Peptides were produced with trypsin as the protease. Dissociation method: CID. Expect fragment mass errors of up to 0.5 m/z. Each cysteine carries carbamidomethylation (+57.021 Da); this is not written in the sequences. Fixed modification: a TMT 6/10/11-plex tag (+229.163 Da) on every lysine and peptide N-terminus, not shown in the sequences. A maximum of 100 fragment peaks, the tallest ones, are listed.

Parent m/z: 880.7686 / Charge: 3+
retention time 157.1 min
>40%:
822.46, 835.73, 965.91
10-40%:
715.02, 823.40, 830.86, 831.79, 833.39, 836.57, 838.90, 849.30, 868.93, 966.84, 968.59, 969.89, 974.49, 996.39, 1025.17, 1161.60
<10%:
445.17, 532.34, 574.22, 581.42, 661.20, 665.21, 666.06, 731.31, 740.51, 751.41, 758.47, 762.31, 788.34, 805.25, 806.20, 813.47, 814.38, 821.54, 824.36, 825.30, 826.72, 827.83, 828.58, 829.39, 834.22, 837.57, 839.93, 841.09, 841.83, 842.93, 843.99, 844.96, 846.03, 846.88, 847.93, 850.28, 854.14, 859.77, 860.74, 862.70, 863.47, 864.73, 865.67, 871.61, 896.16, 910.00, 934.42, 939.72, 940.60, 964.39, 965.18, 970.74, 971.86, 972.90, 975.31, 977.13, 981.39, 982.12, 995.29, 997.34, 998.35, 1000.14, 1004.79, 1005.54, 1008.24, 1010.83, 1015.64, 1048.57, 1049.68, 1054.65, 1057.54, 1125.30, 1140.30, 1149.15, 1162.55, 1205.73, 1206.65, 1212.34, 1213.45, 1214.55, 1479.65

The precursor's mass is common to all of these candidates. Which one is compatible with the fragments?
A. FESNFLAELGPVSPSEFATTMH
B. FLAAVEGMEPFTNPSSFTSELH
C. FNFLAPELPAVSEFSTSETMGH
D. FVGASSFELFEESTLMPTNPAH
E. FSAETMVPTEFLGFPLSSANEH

Answer: C (FNFLAPELPAVSEFSTSETMGH). Matched b and y ions by option: 4 for A, 5 for B, 15 for C, 3 for D and 4 for E.

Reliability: confident
Annotation: y4 (445.17), y5 (574.22), y6 (661.20), b11++ (715.02), b4 (751.41), y7 (762.31), b5 (822.46), b5 M+1 (823.40), y8 (849.30), y8 M+1 (850.28), y17++ (910.00), y9 (996.39), y9 M+1 (997.34), b17-H2O++ (1025.17), b7 (1048.57), b7 M+1 (1049.68), b8 (1161.60), b8 M+1 (1162.55), y11 (1212.34), y11 M+1 (1213.45), y14 (1479.65)